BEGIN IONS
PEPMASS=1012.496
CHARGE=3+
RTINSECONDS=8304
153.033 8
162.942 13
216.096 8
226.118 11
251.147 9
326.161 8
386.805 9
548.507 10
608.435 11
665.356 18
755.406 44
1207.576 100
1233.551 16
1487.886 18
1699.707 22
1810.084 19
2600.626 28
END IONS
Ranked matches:
1) HLDYLISTTNETNVNIPQMADTLFER [0.60]
Peak annotations: 1207.576 [y10], 755.406 [b6], 665.356 [y5], 226.118 [y3(2+)], 251.147 [b2], 216.096 [internal TN]

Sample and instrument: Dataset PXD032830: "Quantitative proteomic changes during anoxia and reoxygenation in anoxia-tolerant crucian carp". Sample details: organism: Carassius carassius. The proteins had been digested by trypsin. The mass spectrometer was Q Exactive.